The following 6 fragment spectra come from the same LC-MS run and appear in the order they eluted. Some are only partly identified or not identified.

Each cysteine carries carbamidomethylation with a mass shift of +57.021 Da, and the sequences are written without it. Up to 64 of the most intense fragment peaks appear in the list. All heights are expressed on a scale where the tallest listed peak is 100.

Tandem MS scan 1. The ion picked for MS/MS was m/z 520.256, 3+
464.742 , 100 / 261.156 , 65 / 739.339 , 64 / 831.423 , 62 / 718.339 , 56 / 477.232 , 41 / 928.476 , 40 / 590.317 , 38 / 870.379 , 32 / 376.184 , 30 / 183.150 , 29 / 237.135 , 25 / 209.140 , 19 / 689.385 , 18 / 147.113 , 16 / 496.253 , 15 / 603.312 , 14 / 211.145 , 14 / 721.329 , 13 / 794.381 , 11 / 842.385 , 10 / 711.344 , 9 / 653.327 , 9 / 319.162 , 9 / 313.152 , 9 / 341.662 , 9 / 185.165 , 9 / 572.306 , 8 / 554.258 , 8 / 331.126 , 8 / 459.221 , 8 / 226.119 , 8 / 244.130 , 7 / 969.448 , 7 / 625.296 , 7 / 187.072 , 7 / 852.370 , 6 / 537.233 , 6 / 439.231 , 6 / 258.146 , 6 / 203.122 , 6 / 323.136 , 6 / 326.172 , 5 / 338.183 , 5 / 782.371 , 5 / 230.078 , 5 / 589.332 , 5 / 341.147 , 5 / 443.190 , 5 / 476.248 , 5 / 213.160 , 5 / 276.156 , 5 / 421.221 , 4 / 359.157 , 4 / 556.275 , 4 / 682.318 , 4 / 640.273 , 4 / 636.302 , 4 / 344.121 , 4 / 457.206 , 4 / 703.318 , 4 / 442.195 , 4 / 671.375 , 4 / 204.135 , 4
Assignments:
y2 261.156
b8 739.339
y4 477.232
y5 590.317
b9 870.379
y3 376.184
b2 237.135
a2 209.140
y6 689.385
y1 147.113
b5 496.253
b8-H2O 721.329
a9 842.385
a8 711.344
b6 2+ 313.152
b7 2+ 341.662
int VL-CO 185.165
y5-H2O 572.306
int TN[Deamidated]N 331.126
y4-H2O 459.221
y2-NH3 244.130
b10 969.448
b6 625.296
int GE 187.072
b9-H2O 852.370
b4 439.231
b3 338.183
int N[Deamidated]N 230.078
int VL 213.160
b4-H2O 421.221
y3-NH3 359.157
b7 682.318
y6-H2O 671.375
Matches: {"HVTTGEGGMVLTN[Deamidated]NK": "good"}
Bonds covered: 13 of 14 | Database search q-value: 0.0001 | Protein match: UDP-4-keto-6-deoxy-N-acetylglucosamine 4-aminotransferase (pseC, D5RFF7) | Precursor neutral mass: 1557.746 Da

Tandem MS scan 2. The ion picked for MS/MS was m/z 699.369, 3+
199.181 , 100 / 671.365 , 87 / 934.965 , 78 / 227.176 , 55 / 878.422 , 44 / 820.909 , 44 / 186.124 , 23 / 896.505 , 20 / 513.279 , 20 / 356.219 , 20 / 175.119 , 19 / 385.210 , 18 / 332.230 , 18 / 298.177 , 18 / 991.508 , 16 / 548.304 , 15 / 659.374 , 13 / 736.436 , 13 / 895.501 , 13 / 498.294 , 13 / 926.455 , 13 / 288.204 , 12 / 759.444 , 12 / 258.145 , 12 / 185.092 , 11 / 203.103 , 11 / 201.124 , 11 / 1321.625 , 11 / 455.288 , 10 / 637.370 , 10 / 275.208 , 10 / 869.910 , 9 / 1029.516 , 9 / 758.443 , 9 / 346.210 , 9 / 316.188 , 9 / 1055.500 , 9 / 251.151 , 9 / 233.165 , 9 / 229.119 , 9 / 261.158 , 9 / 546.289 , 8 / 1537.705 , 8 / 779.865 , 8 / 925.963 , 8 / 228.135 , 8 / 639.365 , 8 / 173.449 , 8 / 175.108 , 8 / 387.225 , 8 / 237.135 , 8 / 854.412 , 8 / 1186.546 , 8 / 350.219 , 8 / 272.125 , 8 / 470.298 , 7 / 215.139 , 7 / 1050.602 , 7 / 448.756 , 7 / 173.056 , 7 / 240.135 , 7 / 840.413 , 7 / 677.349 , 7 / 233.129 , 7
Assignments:
a2 199.181
y16 2+ 934.965
b2 227.176
y15 2+ 878.422
y14 2+ 820.909
int GK 186.124
y3 332.230
y17 2+ 991.508
y5 548.304
y16-NH3 2+ 926.455
int LN[Deamidated]-CO 201.124
b4 455.288
y2 275.208
y15-NH3 2+ 869.910
y9 1055.500
int LN[Deamidated] 229.119
y16-H2O 2+ 925.963
y10 1186.546
int N[Deamidated]G 173.056
y7 840.413
y6 677.349
Matches: {"ILLN[Deamidated]GRLQMSQYESEGKK isolated at M+1": "good"}
Bonds covered: 11 of 17 | Protein match: Single-stranded DNA-binding protein (ssb, Q8RE26) | Precursor neutral mass: 2095.085 Da (M+1 peak)

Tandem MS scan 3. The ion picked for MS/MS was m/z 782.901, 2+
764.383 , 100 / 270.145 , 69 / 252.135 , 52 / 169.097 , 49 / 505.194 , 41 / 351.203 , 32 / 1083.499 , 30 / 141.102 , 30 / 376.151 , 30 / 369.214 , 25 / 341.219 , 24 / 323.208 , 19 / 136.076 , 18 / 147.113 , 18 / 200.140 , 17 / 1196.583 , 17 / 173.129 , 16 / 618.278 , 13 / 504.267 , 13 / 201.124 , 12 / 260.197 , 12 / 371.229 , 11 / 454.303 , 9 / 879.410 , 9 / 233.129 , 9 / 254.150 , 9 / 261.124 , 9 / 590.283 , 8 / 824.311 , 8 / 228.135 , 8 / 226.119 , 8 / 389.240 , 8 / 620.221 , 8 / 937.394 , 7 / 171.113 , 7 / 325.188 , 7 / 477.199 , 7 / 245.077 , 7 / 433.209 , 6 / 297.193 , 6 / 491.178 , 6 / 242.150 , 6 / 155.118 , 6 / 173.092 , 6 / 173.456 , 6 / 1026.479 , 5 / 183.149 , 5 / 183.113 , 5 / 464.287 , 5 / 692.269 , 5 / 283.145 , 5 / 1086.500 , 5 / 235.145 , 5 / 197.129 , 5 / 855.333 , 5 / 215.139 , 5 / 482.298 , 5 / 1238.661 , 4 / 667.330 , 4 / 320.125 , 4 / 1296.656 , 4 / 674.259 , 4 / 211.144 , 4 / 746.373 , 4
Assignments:
y6 764.383
b3 270.145
b3-H2O 252.135
b2 169.097
int PYDE 505.194
b4-H2O 351.203
y9 1083.499
a2 141.102
int DPY 376.151
b4 369.214
a4 341.219
immonium Y 136.076
y1 147.113
y10 1196.583
int TV-CO 173.129
int PYDEI 618.278
y4 504.267
int TV 201.124
y2 260.197
y3-H2O 371.229
a5 454.303
y7 879.410
int PY-CO 233.129
int PY 261.124
y10-NH3 2+ 590.283
y3 389.240
int LG 171.113
int DE 245.077
int LGFD 433.209
int DPYD 491.178
a3 242.150
int AT 173.092
y8 1026.479
int TV-H2O 183.113
b5-H2O 464.287
b5 482.298
y5 667.330
int GFD 320.125
y6-H2O 746.373
Matches: {"PATVLGFDPYDEIK": "firm"}
Bonds covered: 12 of 13 | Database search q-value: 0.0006 | Protein match: Pyridine nucleotide-disulfide oxidoreductase (trxB2, D5RD10) | Precursor neutral mass: 1563.787 Da

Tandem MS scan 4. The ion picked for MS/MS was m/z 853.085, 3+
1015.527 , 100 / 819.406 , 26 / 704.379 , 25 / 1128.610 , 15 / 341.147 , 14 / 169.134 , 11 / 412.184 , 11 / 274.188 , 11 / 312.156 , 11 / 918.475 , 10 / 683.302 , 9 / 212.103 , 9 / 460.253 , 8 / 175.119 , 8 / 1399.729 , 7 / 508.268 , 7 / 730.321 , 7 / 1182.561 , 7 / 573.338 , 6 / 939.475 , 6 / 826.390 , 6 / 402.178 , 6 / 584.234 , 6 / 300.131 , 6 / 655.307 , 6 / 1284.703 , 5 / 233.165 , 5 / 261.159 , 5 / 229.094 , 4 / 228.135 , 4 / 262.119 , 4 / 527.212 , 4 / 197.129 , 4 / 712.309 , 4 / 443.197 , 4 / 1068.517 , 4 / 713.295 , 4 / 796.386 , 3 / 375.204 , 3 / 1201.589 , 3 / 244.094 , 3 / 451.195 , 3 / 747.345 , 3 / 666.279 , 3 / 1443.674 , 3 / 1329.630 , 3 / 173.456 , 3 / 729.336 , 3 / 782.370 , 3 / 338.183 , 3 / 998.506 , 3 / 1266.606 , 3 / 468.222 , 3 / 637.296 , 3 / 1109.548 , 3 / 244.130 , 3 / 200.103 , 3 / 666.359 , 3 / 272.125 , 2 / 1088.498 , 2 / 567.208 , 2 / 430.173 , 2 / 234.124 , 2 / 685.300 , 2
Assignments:
y9 1015.527
y7 819.406
y6 704.379
y10 1128.610
int PNE 341.147
int VP-CO 169.134
int PNEA 412.184
y2 274.188
int PVD 312.156
y8 918.475
int PN 212.103
y4 460.253
y1 175.119
y13 1399.729
y9 2+ 508.268
b8-NH3 730.321
y5 573.338
b9-H2O 826.390
int PNEAN[Deamidated]G 584.234
b4 300.131
y12 1284.703
b3 229.094
int FN 262.119
int PNEAN[Deamidated] 527.212
int VP 197.129
int PVDM 443.197
int NE 244.094
b8 747.345
b8-H2O 729.336
y9-NH3 998.506
int N[Deamidated]GV 272.125
b5-NH3 430.173
int FN-CO 234.124
Matches: {"GGNAFNSVPNEAN[Deamidated]GVIPVDMLGEVR": "good"}
Bonds covered: 14 of 24 | Protein match: Putative dipeptidase (pepD2, D5RFX7) | Precursor neutral mass: 2556.233 Da

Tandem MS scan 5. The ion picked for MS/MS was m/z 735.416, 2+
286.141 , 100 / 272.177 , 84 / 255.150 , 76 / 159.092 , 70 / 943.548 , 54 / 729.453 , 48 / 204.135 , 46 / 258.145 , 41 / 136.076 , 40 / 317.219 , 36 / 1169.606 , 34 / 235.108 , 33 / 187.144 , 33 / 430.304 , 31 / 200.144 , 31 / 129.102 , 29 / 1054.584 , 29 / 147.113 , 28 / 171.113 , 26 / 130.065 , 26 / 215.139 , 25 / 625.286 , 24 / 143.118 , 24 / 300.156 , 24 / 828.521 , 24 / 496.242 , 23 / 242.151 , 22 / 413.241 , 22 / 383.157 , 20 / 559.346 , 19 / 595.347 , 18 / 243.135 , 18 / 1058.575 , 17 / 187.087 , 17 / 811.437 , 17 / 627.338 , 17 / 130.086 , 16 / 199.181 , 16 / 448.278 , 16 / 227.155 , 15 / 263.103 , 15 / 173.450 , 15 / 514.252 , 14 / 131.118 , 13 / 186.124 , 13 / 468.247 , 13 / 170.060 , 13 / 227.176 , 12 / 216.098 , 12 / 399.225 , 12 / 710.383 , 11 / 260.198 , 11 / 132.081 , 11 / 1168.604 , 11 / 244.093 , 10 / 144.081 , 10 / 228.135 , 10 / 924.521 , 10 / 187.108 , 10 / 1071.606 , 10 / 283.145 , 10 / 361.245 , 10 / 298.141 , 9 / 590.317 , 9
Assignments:
b3 286.141
y9 943.548
y7 729.453
y2 204.135
a3 258.145
y3 317.219
y4 430.304
y1-H2O 129.102
y10-NH3 1054.584
y1 147.113
b6-NH3 625.286
int GLE 300.156
y8 828.521
int GLEL 413.241
y5 559.346
y1-NH3 130.086
y2-H2O 186.124
b4 399.225
y2-NH3 187.108
y10 1071.606
Matches: {"DGILQN[Deamidated]VGLELLGK": "firm"}
Bonds covered: 10 of 13 | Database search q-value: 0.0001 | Protein match: Electron transfer flavoprotein FAD-binding domain protein (etfA, D5RDU7) | Precursor neutral mass: 1468.817 Da

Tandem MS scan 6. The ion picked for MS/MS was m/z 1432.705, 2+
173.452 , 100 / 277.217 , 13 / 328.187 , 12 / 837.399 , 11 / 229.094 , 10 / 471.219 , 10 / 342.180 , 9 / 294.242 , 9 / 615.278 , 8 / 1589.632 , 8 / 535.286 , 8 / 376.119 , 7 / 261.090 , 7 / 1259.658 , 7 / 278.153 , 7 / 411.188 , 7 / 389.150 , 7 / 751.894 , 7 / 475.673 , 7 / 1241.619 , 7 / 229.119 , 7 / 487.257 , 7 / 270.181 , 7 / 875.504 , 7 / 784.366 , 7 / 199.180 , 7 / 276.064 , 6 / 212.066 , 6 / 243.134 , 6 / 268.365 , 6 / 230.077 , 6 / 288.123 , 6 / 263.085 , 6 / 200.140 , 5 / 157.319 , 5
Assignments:
y7 837.399
b2 229.094
b4 471.219
b3 342.180
y2 278.153
y11 1241.619
b2-NH3 212.066
Matches: {"NNIELYGEFVNLSEAGYIITDETMK isolated at M+1": "tentative", "NNIELYGEFVNLSEAGYILTDETMK isolated at M+1": "speculative"}
Leucine and isoleucine cannot be told apart here.
Precursor neutral mass: 2863.395 Da (M+1 peak)

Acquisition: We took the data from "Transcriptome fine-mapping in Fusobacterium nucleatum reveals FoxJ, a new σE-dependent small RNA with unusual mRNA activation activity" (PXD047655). organism=Fusobacterium nucleatum subsp. nucleatum ATCC 23726. Conditions of this sample: strain: ATCC 23726; material: cells; genome: NZ_CP028109.1. Proteins were proteolysed with trypsin. Instrument and fragmentation method: Orbitrap Fusion, HCD.